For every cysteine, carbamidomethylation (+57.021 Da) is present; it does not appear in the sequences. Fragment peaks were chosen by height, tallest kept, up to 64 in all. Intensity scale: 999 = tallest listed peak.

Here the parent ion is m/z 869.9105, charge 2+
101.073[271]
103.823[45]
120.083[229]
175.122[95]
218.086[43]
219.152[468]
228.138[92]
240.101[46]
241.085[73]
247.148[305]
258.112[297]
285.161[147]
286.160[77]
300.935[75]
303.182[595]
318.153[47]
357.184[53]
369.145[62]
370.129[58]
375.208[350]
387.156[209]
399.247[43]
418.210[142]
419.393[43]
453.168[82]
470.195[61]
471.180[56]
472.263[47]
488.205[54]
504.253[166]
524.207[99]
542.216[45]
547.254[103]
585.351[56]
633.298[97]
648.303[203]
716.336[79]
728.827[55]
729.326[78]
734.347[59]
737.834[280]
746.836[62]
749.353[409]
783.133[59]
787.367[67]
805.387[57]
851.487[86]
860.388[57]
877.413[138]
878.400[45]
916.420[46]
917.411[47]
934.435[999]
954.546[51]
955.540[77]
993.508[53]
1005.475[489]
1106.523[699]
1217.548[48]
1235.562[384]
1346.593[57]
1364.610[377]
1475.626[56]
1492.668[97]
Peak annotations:
  175.122 y1 +R
  303.182 y2 +Q
  418.210 y3 +D
  547.254 y4 +E
  648.303 y5 +T
  749.353 y6 +T
  877.413 y7 +Q
  934.435 y8 +G
  1005.475 y9 +A
  1106.523 y10 +T
  1235.562 y11 +E
  1364.610 y12 +E
  1492.668 y13 +Q
  746.836 y13²⁺
  247.148 b2 +FV
  375.208 b3 +Q
  504.253 b4 +E
  633.298 b5 +E
  734.347 b6 +T
  805.387 b7 +A
  860.388 y7-NH3
  916.420 y8-H2O
  917.411 y8-NH3
  1217.548 y11-H2O
  1346.593 y12-H2O
  737.834 y13-H2O²⁺
  716.336 b6-H2O
  787.367 b7-H2O
  219.152 a2
  228.138 int(VQ)
  240.101 int(QE-H2O)
  258.112 int(QE)
  357.184 int(VQE)
  369.145 int(QEE-H2O)
  387.156 int(QEE)
  488.205 int(QEET)
  101.073 imm. Q
  120.083 imm. F
Possible identities:
* FVQEETAGQTTEDQR - 99%
Formula: C71H111N21O30
Precursor error: +14.9 ppm
Bond coverage: 13 of 14
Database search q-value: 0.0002
Organism: Carnobacterium divergens

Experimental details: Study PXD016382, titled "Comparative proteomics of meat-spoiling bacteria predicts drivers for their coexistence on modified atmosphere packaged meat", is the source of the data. The peptides come from proteins digested with trypsin. These are HCD spectra acquired on Q Exactive HF-X.